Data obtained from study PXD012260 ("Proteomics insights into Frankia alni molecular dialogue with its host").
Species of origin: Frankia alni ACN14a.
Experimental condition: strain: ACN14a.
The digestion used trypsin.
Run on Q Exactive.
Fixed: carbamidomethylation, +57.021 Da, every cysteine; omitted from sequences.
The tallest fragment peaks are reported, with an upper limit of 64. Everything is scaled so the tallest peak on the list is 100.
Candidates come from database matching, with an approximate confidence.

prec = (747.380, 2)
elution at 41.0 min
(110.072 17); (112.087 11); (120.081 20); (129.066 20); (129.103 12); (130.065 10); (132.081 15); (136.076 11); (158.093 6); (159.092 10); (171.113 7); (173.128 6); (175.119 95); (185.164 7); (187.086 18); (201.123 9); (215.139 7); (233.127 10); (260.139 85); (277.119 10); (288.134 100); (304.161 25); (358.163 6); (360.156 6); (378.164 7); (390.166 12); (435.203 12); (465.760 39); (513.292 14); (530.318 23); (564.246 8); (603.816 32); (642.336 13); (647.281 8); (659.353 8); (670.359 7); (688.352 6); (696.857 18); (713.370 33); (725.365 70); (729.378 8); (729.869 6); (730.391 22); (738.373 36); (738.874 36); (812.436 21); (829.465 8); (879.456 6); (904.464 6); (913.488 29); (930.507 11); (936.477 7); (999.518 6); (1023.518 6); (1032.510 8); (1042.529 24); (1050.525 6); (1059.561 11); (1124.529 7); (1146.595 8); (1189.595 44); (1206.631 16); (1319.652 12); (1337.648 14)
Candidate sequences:
#1 TWFETVAEAQRR (confident)
Elemental formula: C66H100N20O20; Theoretical neutral mass: 1492.7423 Da; Matched intensity: 72%; Backbone bonds with an ion: 9 of 11; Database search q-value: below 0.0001; Order not shown by the fragments: A9-R11
Marked peaks: {"immonium R-NH3": 112.087, "immonium F": 120.081, "y1-NH3": 158.093, "immonium W": 159.092, "VA internal": 171.113, "TV-CO internal": 173.128, "y1": 175.119, "TV internal": 201.123, "a2": 260.139, "FE internal": 277.119, "b2": 288.134, "FET-H2O internal": 360.156, "FET internal": 378.164, "b3": 435.203, "y8(2+)": 465.760, "y4-NH3": 513.292, "y4": 530.318, "b4": 564.246, "y10(2+)": 603.816, "y5-NH3": 642.336, "b5-H2O": 647.281, "y5": 659.353, "y11-NH3(2+)": 688.352, "y11(2+)": 696.857, "y6-NH3": 713.370, "y6": 730.391, "precursor-H2O(2+)": 738.373, "precursor-NH3(2+)": 738.874, "y7-NH3": 812.436, "y7": 829.465, "y8-NH3": 913.488, "y8": 930.507, "y9-NH3": 1042.529, "y9": 1059.561, "y10-NH3": 1189.595, "y10": 1206.631, "b11": 1319.652}